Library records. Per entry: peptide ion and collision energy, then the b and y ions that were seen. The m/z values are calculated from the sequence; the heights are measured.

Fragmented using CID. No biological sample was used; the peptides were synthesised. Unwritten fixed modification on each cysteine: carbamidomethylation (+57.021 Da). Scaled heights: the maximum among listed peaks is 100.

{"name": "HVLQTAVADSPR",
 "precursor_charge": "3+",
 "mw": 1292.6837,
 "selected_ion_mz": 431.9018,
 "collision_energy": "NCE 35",
 "peaks": {"175.119": [3, "y1"],"180.106": [1, "y3^2+"],"237.135": [1, "b2"],"237.619": [1, "y4^2+"],"239.642": [1, "b4^2+"],"272.172": [4, "y2"],"273.138": [15, "y5^2+"],"290.166": [4, "b5^2+"],"322.672": [43, "y6^2+"],"325.685": [54, "b6^2+"],"350.219": [1, "b3"],"358.190": [6, "y7^2+"],"359.204": [15, "y3"],"375.219": [85, "b7^2+"],"408.714": [2, "y8^2+"],"410.737": [90, "b8^2+"],"468.251": [6, "b9^2+"],"474.231": [68, "y4"],"478.277": [3, "b4"],"511.767": [6, "b10^2+"],"529.285": [1, "y10^2+"],"545.268": [100, "y5"],"560.293": [1, "b11^2+"],"578.820": [1, "y11^2+"],"579.325": [11, "b5"],"644.336": [56, "y6"],"650.362": [48, "b6"],"715.373": [4, "y7"],"749.430": [16, "b7"],"816.421": [1, "y8"],"820.468": [1, "b8"]}}

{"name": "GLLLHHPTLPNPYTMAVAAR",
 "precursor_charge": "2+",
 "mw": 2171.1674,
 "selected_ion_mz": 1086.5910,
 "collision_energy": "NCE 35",
 "peaks": {"317.193": [1, "y3"],"397.281": [1, "b4"],"416.262": [1, "y4"],"487.299": [1, "y5"],"534.340": [9, "b5"],"540.322": [1, "b10^2+"],"547.277": [1, "y10^2+"],"595.803": [1, "y11^2+"],"597.343": [1, "b11^2+"],"618.339": [1, "y6"],"652.345": [1, "y12^2+"],"671.399": [27, "b6"],"702.869": [1, "y13^2+"],"719.387": [1, "y7"],"727.401": [1, "b13^2+"],"751.395": [1, "y14^2+"],"768.452": [1, "b7"],"777.925": [1, "b14^2+"],"819.925": [6, "y15^2+"],"843.445": [1, "b15^2+"],"869.499": [1, "b8"],"878.964": [1, "b16^2+"],"882.450": [1, "y8"],"888.454": [7, "y16^2+"],"928.498": [1, "b17^2+"],"944.996": [3, "y17^2+"],"964.017": [1, "b18^2+"],"979.503": [4, "y9"],"982.583": [9, "b9"],"999.535": [1, "b19^2+"],"1001.538": [1, "y18^2+"],"1058.080": [1, "y19^2+"],"1079.636": [1, "b10"],"1093.546": [1, "y10"],"1190.599": [26, "y11"],"1193.679": [2, "b11"],"1290.732": [1, "b12"],"1303.683": [3, "y12"],"1404.730": [4, "y13"],"1453.795": [1, "b13"],"1501.783": [100, "y14"],"1554.843": [1, "b14"],"1638.842": [20, "y15"],"1685.883": [1, "b15"],"1756.920": [1, "b16"],"1775.901": [2, "y16"],"1855.989": [1, "b17"],"1888.985": [1, "y17"],"1927.026": [1, "b18"],"1998.063": [1, "b19"]}}

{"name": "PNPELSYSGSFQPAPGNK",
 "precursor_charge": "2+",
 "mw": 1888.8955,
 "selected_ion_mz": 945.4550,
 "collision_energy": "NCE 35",
 "peaks": {"415.230": [72, "y4"],"438.198": [6, "b4"],"473.243": [5, "y9^2+"],"486.267": [4, "y5"],"545.270": [6, "y11^2+"],"551.282": [10, "b5"],"583.320": [64, "y6"],"626.801": [3, "y12^2+"],"638.314": [9, "b6"],"670.318": [10, "y13^2+"],"711.378": [8, "y7"],"726.859": [7, "y14^2+"],"791.381": [3, "y15^2+"],"801.378": [17, "b7"],"839.907": [100, "y16^2+"],"858.447": [12, "y8"],"888.410": [18, "b8"],"1002.500": [31, "y10"],"1032.463": [4, "b10"],"1089.532": [53, "y11"],"1179.532": [8, "b11"],"1252.596": [35, "y12"],"1307.590": [43, "b12"],"1339.628": [55, "y13"],"1404.643": [7, "b13"],"1452.712": [15, "y14"],"1475.680": [50, "b14"],"1572.733": [1, "b15"],"1581.754": [3, "y15"],"1629.754": [3, "b16"],"1678.807": [20, "y16"],"1743.797": [3, "b17"],"1792.850": [1, "y17"]}}

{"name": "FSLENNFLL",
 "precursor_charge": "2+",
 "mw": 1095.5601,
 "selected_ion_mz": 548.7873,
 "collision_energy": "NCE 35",
 "peaks": {"235.108": [1, "b2"],"245.186": [25, "y2"],"348.192": [3, "b3"],"392.254": [33, "y3"],"477.234": [27, "b4"],"506.297": [26, "y4"],"591.277": [20, "b5"],"620.340": [21, "y5"],"705.320": [26, "b6"],"749.383": [5, "y6"],"852.389": [94, "b7"],"862.467": [1, "y7"],"949.499": [13, "y8"],"965.473": [100, "b8"]}}

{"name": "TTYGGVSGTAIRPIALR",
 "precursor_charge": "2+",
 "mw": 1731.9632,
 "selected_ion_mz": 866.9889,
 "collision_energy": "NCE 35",
 "peaks": {"288.203": [4, "y2"],"359.240": [9, "y3"],"366.166": [2, "b3"],"423.187": [2, "b4"],"455.303": [5, "y8^2+"],"472.324": [5, "y4"],"480.209": [2, "b5"],"534.338": [11, "y10^2+"],"569.377": [100, "y5"],"577.854": [7, "y11^2+"],"579.277": [4, "b6"],"627.388": [9, "y12^2+"],"631.330": [2, "b13^2+"],"655.899": [7, "y13^2+"],"666.309": [7, "b7"],"684.410": [14, "y14^2+"],"723.331": [5, "b8"],"723.391": [5, "b15^2+"],"725.478": [6, "y6"],"765.941": [18, "y15^2+"],"816.465": [16, "y16^2+"],"824.378": [7, "b9"],"838.562": [7, "y7"],"895.416": [4, "b10"],"909.599": [8, "y8"],"1008.500": [9, "b11"],"1010.647": [3, "y9"],"1067.668": [5, "y10"],"1154.700": [8, "y11"],"1164.601": [51, "b12"],"1253.769": [2, "y12"],"1261.654": [1, "b13"],"1310.790": [1, "y13"],"1367.812": [1, "y14"],"1374.738": [8, "b14"],"1445.775": [7, "b15"],"1530.875": [18, "y15"],"1558.859": [53, "b16"]}}

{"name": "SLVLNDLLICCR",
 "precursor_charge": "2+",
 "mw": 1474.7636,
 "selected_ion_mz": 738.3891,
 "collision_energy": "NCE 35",
 "peaks": {"300.192": [10, "b3"],"335.150": [9, "y2"],"413.276": [5, "b4"],"475.233": [1, "y7^2+"],"495.180": [100, "y3"],"527.319": [3, "b5"],"532.255": [1, "y8^2+"],"588.797": [11, "y9^2+"],"608.264": [70, "y4"],"638.331": [11, "y10^2+"],"642.346": [7, "b6"],"694.873": [1, "y11^2+"],"721.348": [37, "y5"],"755.430": [6, "b7"],"834.432": [15, "y6"],"868.514": [20, "b8"],"949.459": [15, "y7"],"981.598": [27, "b9"],"1063.502": [28, "y8"],"1141.629": [5, "b10"],"1176.586": [17, "y9"],"1275.655": [3, "y10"],"1301.659": [3, "b11"],"1388.739": [1, "y11"]}}

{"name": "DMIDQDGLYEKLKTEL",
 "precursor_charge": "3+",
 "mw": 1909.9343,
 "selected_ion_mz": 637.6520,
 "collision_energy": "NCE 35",
 "peaks": {"247.075": [8, "b2"],"261.145": [1, "y2"],"302.189": [1, "y5^2+"],"360.159": [4, "b3"],"362.192": [1, "y3"],"366.237": [1, "y6^2+"],"475.186": [2, "b4"],"490.287": [2, "y4"],"512.290": [4, "y8^2+"],"568.832": [1, "y9^2+"],"597.342": [7, "y10^2+"],"603.244": [3, "b5"],"603.371": [3, "y5"],"654.792": [4, "b11^2+"],"654.856": [4, "y11^2+"],"711.334": [2, "b12^2+"],"718.885": [6, "y12^2+"],"731.466": [2, "y6"],"775.382": [2, "b13^2+"],"776.399": [75, "y13^2+"],"825.906": [1, "b14^2+"],"832.941": [100, "y14^2+"],"860.509": [2, "y7"],"888.377": [1, "b8"],"890.427": [12, "b15^2+"],"898.461": [3, "y15^2+"],"1023.572": [1, "y8"],"1051.440": [1, "b9"],"1136.656": [1, "y9"],"1180.483": [1, "b10"],"1193.678": [1, "y10"],"1308.578": [1, "b11"],"1308.705": [1, "y11"],"1421.662": [1, "b12"],"1551.790": [1, "y13"]}}

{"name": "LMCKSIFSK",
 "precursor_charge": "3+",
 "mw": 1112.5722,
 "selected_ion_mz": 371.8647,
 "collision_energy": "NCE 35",
 "peaks": {"147.113": [2, "y1"],"191.110": [1, "y3^2+"],"234.145": [1, "y2"],"245.132": [7, "b2"],"247.652": [1, "y4^2+"],"267.132": [1, "b4^2+"],"291.168": [1, "y5^2+"],"310.648": [1, "b5^2+"],"355.216": [3, "y6^2+"],"367.190": [1, "b6^2+"],"381.213": [12, "y3"],"405.162": [2, "b3"],"435.231": [100, "y7^2+"],"440.725": [1, "b7^2+"],"484.241": [1, "b8^2+"],"494.297": [3, "y4"],"500.751": [48, "y8^2+"],"533.257": [2, "b4"],"581.329": [2, "y5"],"620.289": [1, "b5"],"709.424": [1, "y6"],"733.374": [1, "b6"],"869.455": [1, "y7"],"880.442": [1, "b7"]}}

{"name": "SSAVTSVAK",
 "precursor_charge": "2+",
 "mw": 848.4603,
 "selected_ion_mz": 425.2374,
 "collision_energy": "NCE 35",
 "peaks": {"147.113": [25, "y1"],"175.071": [32, "b2"],"218.150": [7, "y2"],"246.108": [15, "b3"],"253.153": [2, "y5^2+"],"302.687": [2, "y6^2+"],"317.218": [19, "y3"],"338.205": [14, "y7^2+"],"345.177": [42, "b4"],"381.721": [11, "y8^2+"],"404.250": [33, "y4"],"446.225": [6, "b5"],"505.298": [67, "y5"],"533.257": [3, "b6"],"604.366": [52, "y6"],"632.325": [7, "b7"],"675.404": [100, "y7"],"703.362": [34, "b8"],"762.436": [2, "y8"]}}

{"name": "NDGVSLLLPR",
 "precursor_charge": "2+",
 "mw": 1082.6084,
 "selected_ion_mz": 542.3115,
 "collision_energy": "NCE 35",
 "peaks": {"175.119": [2, "y1"],"272.172": [39, "y2"],"287.099": [20, "b3"],"306.216": [1, "y5^2+"],"349.732": [1, "y6^2+"],"385.256": [48, "y3"],"386.167": [53, "b4"],"399.266": [1, "y7^2+"],"473.199": [5, "b5"],"498.340": [28, "y4"],"586.283": [9, "b6"],"611.424": [12, "y5"],"698.456": [100, "y6"],"699.367": [58, "b7"],"797.524": [6, "y7"],"812.451": [20, "b8"],"854.546": [16, "y8"],"909.504": [1, "b9"],"969.573": [1, "y9"]}}

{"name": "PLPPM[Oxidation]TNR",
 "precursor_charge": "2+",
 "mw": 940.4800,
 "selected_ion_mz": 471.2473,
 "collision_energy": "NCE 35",
 "peaks": {"175.119": [1, "y1"],"211.144": [5, "b2"],"269.126": [1, "y4^2+"],"289.162": [1, "y2"],"308.197": [1, "b3"],"317.652": [1, "y5^2+"],"366.179": [100, "y6^2+"],"390.210": [1, "y3"],"405.250": [1, "b4"],"422.721": [1, "y7^2+"],"537.245": [1, "y4"],"552.285": [1, "b5"],"634.298": [2, "y5"],"653.333": [1, "b6"],"731.350": [23, "y6"],"767.376": [1, "b7"],"844.435": [1, "y7"]}}

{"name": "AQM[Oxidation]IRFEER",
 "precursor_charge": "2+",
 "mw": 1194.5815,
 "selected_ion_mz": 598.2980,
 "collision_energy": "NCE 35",
 "peaks": {"175.119": [12, "y1"],"200.103": [1, "b2"],"304.162": [94, "y2"],"308.665": [1, "b5^2+"],"347.138": [3, "b3"],"382.200": [1, "b6^2+"],"425.233": [1, "y6^2+"],"433.204": [3, "y3"],"446.721": [1, "b7^2+"],"498.750": [1, "y7^2+"],"511.242": [2, "b8^2+"],"562.779": [2, "y8^2+"],"580.273": [24, "y4"],"616.324": [3, "b5"],"736.374": [2, "y5"],"763.392": [3, "b6"],"849.458": [1, "y6"],"892.435": [100, "b7"],"996.493": [1, "y7"],"1021.477": [26, "b8"]}}